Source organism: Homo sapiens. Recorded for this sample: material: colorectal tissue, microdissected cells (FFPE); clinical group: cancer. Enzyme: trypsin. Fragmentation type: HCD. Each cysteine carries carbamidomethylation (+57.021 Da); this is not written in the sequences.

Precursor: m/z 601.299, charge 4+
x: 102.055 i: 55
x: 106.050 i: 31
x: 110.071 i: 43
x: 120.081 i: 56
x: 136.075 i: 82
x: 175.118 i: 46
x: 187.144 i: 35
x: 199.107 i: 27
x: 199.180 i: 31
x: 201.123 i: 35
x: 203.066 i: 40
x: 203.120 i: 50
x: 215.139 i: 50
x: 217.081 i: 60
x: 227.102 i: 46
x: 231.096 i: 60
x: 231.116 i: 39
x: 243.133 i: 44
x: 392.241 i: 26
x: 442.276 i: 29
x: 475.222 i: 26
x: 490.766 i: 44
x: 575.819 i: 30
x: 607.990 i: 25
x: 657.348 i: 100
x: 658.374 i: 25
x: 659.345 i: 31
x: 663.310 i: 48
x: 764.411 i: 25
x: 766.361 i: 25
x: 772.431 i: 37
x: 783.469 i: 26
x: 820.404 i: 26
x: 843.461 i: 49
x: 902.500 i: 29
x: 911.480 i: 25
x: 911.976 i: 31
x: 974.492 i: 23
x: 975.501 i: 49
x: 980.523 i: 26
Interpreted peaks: y1 +R = 175.118 | y6 = 659.345 | y7 +L = 772.431 | y8 +A = 843.461 | y9 +H = 980.523 | y9++ = 490.766 | y11++ +GL = 575.819 | y12++ +Y = 657.348 | y14++ +TI = 764.411 | b2 +SD = 203.066 | y18-H2O++ = 911.480 | y18-NH3++ = 911.976 | imm(E) = 102.055 | imm(H) = 110.071 | imm(Y) = 136.075
First choice: SDVCTPGGTTIYGLHALEQGGLR
Estimated confidence: 0.90
Calculated monoisotopic mass: 2401.1696 Da
Backbone bonds with an ion: 9 of 22
Taxon: Homo sapiens
Measured neutral mass: 2401.167 Da